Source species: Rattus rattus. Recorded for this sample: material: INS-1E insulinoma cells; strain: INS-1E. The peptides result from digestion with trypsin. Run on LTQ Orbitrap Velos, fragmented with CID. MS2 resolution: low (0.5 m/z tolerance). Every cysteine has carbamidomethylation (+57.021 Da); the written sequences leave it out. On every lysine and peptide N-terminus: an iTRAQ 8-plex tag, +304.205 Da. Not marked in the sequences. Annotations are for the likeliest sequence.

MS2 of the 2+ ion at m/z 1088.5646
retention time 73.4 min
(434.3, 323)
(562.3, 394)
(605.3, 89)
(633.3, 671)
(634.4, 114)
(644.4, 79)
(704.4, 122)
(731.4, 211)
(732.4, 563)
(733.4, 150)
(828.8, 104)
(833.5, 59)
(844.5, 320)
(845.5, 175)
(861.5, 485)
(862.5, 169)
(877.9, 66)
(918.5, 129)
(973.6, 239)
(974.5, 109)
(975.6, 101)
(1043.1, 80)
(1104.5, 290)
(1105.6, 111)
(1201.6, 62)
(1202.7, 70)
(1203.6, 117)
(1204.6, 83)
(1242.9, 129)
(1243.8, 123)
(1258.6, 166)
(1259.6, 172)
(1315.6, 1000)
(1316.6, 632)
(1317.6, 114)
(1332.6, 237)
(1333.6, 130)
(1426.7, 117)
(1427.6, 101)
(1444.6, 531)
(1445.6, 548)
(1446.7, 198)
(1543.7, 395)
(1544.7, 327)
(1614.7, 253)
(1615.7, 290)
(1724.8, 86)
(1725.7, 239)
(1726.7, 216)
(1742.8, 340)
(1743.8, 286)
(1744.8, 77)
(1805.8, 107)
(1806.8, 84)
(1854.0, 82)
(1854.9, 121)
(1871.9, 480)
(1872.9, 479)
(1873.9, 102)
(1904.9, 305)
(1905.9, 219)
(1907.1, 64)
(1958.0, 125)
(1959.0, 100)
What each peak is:
434.3  b1
562.3  b2
605.3  a3
633.3  b3
634.4  b3 isotope
644.4  y5
704.4  a4
731.4  y6
732.4  b4
733.4  b4 isotope
833.5  a5
844.5  y7
845.5  y7 isotope
861.5  b5
862.5  b5 isotope
918.5  b6
973.6  y8
974.5  y8 isotope
1104.5  b8
1105.6  b8 isotope
1201.6  y10
1203.6  b9
1204.6  b9 isotope
1258.6  y11
1315.6  y12
1316.6  y12 isotope
1332.6  b10
1333.6  b10 isotope
1426.7  y13-H2O
1427.6  y13-H2O isotope
1444.6  y13
1445.6  b11
1446.7  b11 isotope
1543.7  y14
1544.7  y14 isotope
1614.7  y15
1615.7  y15 isotope
1724.8  y16-H2O
1725.7  y16-NH3
1726.7  y16-NH3 isotope
1742.8  y16
1743.8  y16 isotope
1805.8  b14
1806.8  b14 isotope
1904.9  b15
1905.9  b15 isotope
Peptide call: EQAVEGGEVELSCLVPR (firm)
Error: -0.1 ppm | Explained intensity: 82% | Backbone bonds with an ion: 14 of 16 | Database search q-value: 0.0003 | Protein: Cell adhesion molecule 4 (Cadm4, Q1WIM1) | Location: 133-149 | Neutral mass: 2175.115 Da